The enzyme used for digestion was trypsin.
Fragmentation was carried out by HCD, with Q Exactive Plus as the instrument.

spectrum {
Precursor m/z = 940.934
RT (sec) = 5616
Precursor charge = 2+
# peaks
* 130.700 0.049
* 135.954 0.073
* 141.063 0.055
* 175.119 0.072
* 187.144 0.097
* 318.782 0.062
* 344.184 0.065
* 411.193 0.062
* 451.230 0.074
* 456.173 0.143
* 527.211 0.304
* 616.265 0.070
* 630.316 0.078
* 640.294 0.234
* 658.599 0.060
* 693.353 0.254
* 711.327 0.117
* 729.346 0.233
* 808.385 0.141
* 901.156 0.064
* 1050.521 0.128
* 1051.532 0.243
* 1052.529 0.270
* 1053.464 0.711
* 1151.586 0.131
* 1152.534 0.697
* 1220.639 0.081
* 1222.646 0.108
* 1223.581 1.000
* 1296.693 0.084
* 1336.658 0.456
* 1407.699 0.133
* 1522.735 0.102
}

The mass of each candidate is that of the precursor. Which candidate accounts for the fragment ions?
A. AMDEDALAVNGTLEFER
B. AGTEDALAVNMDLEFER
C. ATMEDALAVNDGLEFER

The answer is B.

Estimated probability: 0.99
Fragment annotation: y(10) at 1223.581; y(8) at 1053.464; y(9) at 1152.534; y(11) at 1336.658; b(6)-H2O at 527.211; y(5) at 693.353; b(7)-H2O at 640.294; b(8) at 729.346; b(5)-H2O at 456.173; y(6) at 808.385; y(12) at 1407.699; b(8)-H2O at 711.327; y(13) at 1522.735; y(3) at 451.230; y(1) at 175.119